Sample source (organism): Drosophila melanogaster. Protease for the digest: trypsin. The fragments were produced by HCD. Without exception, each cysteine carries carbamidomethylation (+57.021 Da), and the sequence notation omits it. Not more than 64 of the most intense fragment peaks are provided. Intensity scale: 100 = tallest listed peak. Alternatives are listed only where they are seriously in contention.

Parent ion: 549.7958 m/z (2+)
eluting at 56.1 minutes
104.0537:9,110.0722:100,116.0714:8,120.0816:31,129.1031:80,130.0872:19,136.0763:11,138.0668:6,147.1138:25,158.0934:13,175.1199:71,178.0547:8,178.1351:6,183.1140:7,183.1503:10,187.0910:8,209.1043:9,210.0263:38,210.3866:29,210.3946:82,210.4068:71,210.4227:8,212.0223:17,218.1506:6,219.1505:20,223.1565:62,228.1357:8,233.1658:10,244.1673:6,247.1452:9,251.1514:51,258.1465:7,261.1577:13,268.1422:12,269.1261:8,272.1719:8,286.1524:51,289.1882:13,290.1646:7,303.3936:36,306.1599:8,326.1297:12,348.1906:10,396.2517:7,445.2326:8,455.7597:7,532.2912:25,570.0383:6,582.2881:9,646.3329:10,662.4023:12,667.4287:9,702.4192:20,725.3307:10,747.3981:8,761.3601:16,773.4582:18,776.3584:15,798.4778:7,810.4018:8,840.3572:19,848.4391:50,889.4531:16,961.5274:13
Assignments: 147.1138 is y1; 218.1506 is y2; 289.1882 is y3; 747.3981 is y7; 848.4391 is y8; 961.5274 is y9; 251.1514 is b2; 582.2881 is b5; 348.1906 is b6^2+; 810.4018 is b7; 129.1031 is y1-H2O; 130.0872 is y1-NH3; 223.1565 is a2; 445.2326 is int. LTTE; 110.0722 is immonium H
ID: HLTTEIDAAK (confidence 99%)
PTMs: none
Calculated mass: 1097.5717 Da
Mass error: +4.9 ppm
Explained intensity: 35%
Bond coverage: 8 of 9
Protein's organism: Drosophila melanogaster
Measured neutral mass: 1097.577 Da
Order not fixed by the main ion series: T4-E5